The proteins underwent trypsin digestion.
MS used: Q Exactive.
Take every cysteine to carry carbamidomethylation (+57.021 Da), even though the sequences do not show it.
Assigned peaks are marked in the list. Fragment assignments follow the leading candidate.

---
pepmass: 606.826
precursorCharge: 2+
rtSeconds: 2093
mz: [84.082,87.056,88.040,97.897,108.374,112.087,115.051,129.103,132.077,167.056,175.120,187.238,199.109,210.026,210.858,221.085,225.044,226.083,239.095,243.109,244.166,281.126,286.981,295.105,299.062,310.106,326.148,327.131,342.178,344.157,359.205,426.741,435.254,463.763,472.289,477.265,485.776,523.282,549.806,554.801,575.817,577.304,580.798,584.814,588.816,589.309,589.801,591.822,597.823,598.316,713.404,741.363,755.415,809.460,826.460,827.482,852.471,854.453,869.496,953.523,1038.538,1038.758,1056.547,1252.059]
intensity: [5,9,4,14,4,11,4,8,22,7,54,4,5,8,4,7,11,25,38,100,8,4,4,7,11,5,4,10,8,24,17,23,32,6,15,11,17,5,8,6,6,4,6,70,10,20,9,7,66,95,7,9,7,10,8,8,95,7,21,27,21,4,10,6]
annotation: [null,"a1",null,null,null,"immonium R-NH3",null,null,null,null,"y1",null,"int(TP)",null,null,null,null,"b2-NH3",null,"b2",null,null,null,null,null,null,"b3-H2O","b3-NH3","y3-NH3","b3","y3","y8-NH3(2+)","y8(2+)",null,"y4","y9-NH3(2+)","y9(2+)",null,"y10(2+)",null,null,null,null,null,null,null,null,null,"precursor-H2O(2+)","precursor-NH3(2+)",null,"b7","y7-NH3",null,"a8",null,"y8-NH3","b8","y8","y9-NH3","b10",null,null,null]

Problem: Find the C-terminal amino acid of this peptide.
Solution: Arginine [R].

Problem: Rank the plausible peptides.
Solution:
1. NQTPGSRLPSR (99%)

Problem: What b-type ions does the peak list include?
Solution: b2, b3, b7, b8 and b10.

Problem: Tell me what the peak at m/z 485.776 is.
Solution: Assignment for m/z 485.776: y9(2+), i.e. the last 9 residues (TPGSRLPSR), charge 2+.

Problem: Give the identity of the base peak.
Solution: That's b2 at m/z 243.109, in other words the first 2 residues (NQ), charge 1+.